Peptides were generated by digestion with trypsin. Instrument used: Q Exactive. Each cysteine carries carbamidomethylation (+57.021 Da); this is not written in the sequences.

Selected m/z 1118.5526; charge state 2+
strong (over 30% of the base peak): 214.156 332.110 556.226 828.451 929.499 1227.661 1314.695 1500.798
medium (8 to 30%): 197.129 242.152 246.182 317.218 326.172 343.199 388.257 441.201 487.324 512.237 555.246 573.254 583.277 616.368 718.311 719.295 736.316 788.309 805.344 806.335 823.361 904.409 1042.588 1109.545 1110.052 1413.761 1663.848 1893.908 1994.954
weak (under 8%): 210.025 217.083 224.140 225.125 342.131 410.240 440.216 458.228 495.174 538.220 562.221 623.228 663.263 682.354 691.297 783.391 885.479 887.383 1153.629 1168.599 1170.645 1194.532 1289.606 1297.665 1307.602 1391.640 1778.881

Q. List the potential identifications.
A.
1. QITDDYSVSGQITPDEVAAVK (high)

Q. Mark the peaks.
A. 1314.695 -> y13; 828.451 -> y8; 929.499 -> y9; 1227.661 -> y12; 1500.798 -> y15; 556.226 -> b5-NH3; 214.156 -> a2; 332.110 -> int. TDD; 1413.761 -> y14; 1042.588 -> y10; 388.257 -> y4; 1110.052 -> precursor-NH3++; 616.368 -> y6; 242.152 -> b2; 719.295 -> b6-NH3; 317.218 -> y3; 555.246 -> b5-H2O; 441.201 -> b4-NH3; 1109.545 -> precursor-H2O++; 806.335 -> b7-NH3; 583.277 -> int. PDEVAA; 1663.848 -> y16; 1994.954 -> y19; 326.172 -> b3-NH3; 487.324 -> y5; 736.316 -> b6; 573.254 -> b5; 246.182 -> y2; 805.344 -> b7-H2O; 823.361 -> b7; 512.237 -> int. PDEVA; 1893.908 -> y18; 904.409 -> b8-H2O; 718.311 -> b6-H2O; 343.199 -> b3; 1170.645 -> y11; 1297.665 -> y13-NH3; 1153.629 -> y11-NH3; 342.131 -> int. PDE; 1778.881 -> y17; 440.216 -> b4-H2O; 458.228 -> b4; 224.140 -> b2-H2O; 495.174 -> int. TDDY; 1307.602 -> b12; 1289.606 -> b12-H2O; 1194.532 -> b11; 225.125 -> b2-NH3; 1391.640 -> b13-NH3; 217.083 -> int. TD

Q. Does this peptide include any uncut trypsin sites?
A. There are none.

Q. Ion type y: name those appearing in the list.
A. y2, y3, y4, y5, y6, y8, y9, y10, y11, y12, y13, y14, y15, y16, y17, y18 and y19.

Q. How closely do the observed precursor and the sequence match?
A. Against the calculated m/z of 1118.5526, the error is 0.0 ppm.